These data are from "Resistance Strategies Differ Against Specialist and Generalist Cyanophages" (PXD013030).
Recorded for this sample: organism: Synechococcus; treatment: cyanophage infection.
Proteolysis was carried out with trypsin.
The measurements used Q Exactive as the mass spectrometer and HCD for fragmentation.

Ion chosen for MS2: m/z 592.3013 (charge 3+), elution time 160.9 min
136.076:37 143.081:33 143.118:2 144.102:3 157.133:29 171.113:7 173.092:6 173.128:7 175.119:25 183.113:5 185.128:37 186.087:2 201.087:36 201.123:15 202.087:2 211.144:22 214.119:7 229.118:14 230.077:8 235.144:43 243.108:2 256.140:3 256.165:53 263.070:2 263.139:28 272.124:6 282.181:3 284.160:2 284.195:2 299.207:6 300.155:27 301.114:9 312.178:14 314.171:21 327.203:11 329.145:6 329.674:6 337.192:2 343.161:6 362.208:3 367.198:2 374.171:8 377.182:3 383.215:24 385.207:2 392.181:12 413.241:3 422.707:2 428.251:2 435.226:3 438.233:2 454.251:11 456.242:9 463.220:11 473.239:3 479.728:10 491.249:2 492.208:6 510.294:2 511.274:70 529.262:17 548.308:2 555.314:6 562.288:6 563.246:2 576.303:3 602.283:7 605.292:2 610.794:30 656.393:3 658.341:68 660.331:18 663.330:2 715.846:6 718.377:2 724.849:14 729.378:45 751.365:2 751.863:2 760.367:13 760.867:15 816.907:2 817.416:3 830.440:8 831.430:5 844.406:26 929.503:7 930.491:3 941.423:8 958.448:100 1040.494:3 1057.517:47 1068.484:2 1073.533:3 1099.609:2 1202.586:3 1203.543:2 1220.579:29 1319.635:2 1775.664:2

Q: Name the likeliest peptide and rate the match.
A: AALAEVYVNDAFGAAHR, 99%

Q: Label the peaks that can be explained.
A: {"y1": 175.119, "y2": 312.178, "y3": 383.215, "y4": 454.251, "y5": 511.274, "y5++": 256.140, "y6": 658.341, "y6++": 329.674, "y7": 729.378, "y8": 844.406, "y8++": 422.707, "y9": 958.448, "y9++": 479.728, "y10": 1057.517, "y10++": 529.262, "y11": 1220.579, "y11++": 610.794, "y12++": 660.331, "y13++": 724.849, "y14++": 760.367, "y15++": 816.907, "b2": 143.081, "b3": 256.165, "b4": 327.203, "b5": 456.242, "b6": 555.314, "b7": 718.377, "y9-NH3": 941.423, "y10-NH3": 1040.494, "y11-NH3": 1203.543, "y11-NH3++": 602.283, "y13-H2O++": 715.846, "y14-H2O++": 751.365, "b5-H2O": 438.233, "a4": 299.207, "a5": 428.251, "int. AL-CO": 157.133, "int. AE-CO": 173.092, "int. AL": 185.128, "int. AE": 201.087, "int. EV-CO": 201.123, "int. VN": 214.119, "int. EV": 229.118, "int. ND": 230.077, "int. VY-CO": 235.144, "int. VY": 263.139, "int. AEV": 300.155, "int. NDA": 301.114, "int. LAE": 314.171, "int. VND": 329.145, "int. VYV": 362.208, "int. EVY-H2O": 374.171, "int. YVN": 377.182, "int. ALAE": 385.207, "int. EVY": 392.181, "int. LAEV": 413.241, "int. AEVY": 463.220, "int. EVYV": 491.249, "int. YVND": 492.208, "imm. Y": 136.076, "int. AE isotope": 202.087, "y14-H2O++ isotope": 751.863, "y14++ isotope": 760.867, "y15++ isotope": 817.416}

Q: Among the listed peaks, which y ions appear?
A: y1, y2, y3, y4, y5, y6, y7, y8, y9, y10, y11, y12, y13, y14 and y15.

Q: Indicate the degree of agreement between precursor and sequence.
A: The m/z calculates to 592.3006, so the error is +1.3 ppm.

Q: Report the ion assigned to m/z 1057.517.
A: m/z 1057.517, ion y10, the last 10 residues (VNDAFGAAHR), charge 1+.

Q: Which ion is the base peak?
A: The peak at m/z 958.448 is y9: the last 9 residues (NDAFGAAHR), charge 1+.